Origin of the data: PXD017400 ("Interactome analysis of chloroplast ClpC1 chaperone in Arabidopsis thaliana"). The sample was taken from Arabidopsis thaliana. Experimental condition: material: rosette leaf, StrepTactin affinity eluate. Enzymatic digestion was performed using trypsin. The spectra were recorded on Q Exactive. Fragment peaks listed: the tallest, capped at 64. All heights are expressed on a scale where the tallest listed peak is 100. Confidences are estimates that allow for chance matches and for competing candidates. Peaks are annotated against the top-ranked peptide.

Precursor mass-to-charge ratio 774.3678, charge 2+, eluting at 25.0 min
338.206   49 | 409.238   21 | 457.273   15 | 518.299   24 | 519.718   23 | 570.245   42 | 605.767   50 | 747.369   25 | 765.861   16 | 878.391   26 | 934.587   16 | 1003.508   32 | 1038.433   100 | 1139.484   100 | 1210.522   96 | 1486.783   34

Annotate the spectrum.
y4 518.299, y6 +ND 747.369, y7 +M 878.391, y8 +C(cam) 1038.433, y8++ 519.718, y9 +T 1139.484, y9++ 570.245, y10 +A 1210.522, y10++ 605.767, b3 +(pyro)-QII 338.206, b4 +A 409.238, prec-NH3++ 765.861

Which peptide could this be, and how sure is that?
(pyro)-QIIATC(cam)MNDQKDK
Probability: 99%

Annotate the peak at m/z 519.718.
m/z 519.718 is y8++: the last 8 residues (CMNDQKDK), charge 2+.

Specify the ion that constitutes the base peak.
For m/z 1139.484, the assignment is y9: the last 9 residues (TCMNDQKDK), charge 1+.

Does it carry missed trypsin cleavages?
1 missed: after K11.

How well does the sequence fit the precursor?
Error +5.9 ppm vs. calculated m/z 774.3633.